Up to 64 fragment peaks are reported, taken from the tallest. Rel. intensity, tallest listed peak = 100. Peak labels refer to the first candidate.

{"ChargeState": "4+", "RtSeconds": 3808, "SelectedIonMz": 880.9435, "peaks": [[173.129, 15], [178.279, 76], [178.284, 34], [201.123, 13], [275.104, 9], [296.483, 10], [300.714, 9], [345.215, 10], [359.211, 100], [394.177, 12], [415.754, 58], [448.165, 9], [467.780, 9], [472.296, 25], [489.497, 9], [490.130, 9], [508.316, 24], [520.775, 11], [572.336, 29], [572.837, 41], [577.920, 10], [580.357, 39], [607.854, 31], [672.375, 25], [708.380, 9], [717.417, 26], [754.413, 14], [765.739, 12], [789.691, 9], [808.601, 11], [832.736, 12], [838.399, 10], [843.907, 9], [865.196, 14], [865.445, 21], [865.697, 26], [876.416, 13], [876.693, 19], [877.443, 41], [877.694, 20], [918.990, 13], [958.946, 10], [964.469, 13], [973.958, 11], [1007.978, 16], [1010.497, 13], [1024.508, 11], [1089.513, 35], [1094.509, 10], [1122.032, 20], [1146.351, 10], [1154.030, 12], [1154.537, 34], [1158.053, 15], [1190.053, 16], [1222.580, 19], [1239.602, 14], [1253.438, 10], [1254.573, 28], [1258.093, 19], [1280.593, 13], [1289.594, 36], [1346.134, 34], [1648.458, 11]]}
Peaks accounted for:
b6^2+: 359.211
b7^2+: 415.754
b8^2+: 472.296
b10^2+: 572.336
b10^2+ M+1: 572.837
b5: 580.357
b11^2+: 607.854
b12^2+: 672.375
b6: 717.417
precursor-NH3^4+: 876.693
y16^2+: 964.469
y17^2+: 1007.978
y18^2+: 1089.513
y19-CH4SO^2+: 1122.032
y19^2+: 1154.030
y22-H2O^2+: 1280.593
y22^2+: 1289.594
y23^2+: 1346.134
Sequence: RNIPVHILAEAEYSIEEEM[+15.9949]TATPADFFVRR
Confidence in the match: probable
Next best: none in contention
PTMs: oxidation on M19
Molecular formula: C156H242N42O49S
Explained intensity: 44%
Backbone bonds with an ion: 9 of 29
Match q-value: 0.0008
Protein match: Aerobic glycerol-3-phosphate dehydrogenase (glpD, P18158)

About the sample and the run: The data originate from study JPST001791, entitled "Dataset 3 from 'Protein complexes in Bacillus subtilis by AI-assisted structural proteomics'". The sample was sourced from Bacillus subtilis subsp. subtilis str. 168. Conditions of this sample: strain: 168; material: cells, soluble proteome; treatment: in-cell crosslinking with DSSO; extract: crosslinked peptides enriched by cation exchange and size exclusion chromatography. Enzyme: trypsin. Measured on Orbitrap Fusion Lumos.